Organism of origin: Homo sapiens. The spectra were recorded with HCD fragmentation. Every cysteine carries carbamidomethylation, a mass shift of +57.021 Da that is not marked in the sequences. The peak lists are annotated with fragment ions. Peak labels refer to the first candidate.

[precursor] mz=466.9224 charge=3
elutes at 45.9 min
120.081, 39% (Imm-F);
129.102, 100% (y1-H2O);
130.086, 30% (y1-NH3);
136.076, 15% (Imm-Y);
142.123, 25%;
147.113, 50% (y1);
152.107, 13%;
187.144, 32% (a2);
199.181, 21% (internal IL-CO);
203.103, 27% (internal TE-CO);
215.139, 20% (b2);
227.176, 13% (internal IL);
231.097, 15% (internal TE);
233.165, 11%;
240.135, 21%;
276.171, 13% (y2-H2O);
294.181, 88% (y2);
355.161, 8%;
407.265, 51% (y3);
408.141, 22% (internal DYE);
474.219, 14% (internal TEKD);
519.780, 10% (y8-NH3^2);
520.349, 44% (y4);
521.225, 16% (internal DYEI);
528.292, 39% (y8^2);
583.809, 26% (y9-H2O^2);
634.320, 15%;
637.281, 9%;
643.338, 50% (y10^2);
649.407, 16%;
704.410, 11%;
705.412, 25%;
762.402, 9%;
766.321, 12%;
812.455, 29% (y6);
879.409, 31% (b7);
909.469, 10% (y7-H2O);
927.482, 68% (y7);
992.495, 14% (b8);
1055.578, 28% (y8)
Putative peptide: LTEKDYEILFK, 99%
Modifications: none; Mass error: +0.8 ppm; Explained intensity: 84%; Cleavages seen: 9 of 10